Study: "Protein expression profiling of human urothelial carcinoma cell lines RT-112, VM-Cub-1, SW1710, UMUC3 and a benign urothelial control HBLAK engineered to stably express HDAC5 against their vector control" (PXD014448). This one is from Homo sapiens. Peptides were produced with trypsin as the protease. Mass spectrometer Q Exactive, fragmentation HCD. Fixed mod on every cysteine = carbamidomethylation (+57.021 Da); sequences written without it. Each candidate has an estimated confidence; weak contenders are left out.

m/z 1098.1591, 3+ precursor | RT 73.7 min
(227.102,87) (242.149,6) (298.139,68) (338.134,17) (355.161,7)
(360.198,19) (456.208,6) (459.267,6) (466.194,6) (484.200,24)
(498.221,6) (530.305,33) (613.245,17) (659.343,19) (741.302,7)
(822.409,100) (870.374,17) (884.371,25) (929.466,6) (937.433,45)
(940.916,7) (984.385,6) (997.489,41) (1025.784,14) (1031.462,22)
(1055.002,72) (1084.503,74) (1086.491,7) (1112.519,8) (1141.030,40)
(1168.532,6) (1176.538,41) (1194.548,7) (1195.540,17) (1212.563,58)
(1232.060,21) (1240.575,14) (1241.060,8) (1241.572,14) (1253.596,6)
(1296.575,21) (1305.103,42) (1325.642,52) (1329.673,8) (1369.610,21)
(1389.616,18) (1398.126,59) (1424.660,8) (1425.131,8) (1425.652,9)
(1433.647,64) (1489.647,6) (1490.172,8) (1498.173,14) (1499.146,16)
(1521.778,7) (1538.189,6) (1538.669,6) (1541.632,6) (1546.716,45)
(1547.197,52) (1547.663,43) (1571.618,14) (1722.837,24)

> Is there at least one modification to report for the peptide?
The answer is no.

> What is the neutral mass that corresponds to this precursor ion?
3291.455 Da, from (m/z − 1.00728) × 3.

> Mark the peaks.
y(3) 360.198, y(4) 459.267, y(5) 530.305, y(6) 659.343, y(7) 822.409, y(8) 937.433, y(9) 1084.503, y(10) 1212.563, y(11) 1325.642, y(13) 1521.778, y(16) 1722.837, y(18)²⁺ 997.489, y(19)²⁺ 1055.002, y(20)²⁺ 1112.519, y(21)²⁺ 1141.030, y(22)²⁺ 1176.538, y(23)²⁺ 1240.575, y(24)²⁺ 1305.103, y(25)²⁺ 1369.610, y(26)²⁺ 1398.126, y(27)²⁺ 1433.647, y(28)²⁺ 1498.173, y(29)²⁺ 1546.716, y(29)³⁺ 1031.462, b(3) 298.139, b(5) 498.221, y(10)-H2O 1194.548, y(10)-NH3 1195.540, y(23)-NH3²⁺ 1232.060, y(24)-NH3²⁺ 1296.575, y(26)-NH3²⁺ 1389.616, y(27)-H2O²⁺ 1424.660, y(27)-NH3²⁺ 1425.131, y(28)-NH3²⁺ 1489.647, y(29)-NH3²⁺ 1538.189, int EP 227.102, int LQ 242.149, int PEAG 355.161, int PEAGE 484.200, int PEAGEE 613.245

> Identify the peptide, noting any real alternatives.
1. AEPEAGEEQAGDDRDSGGPVLQFDYEAVANR, very high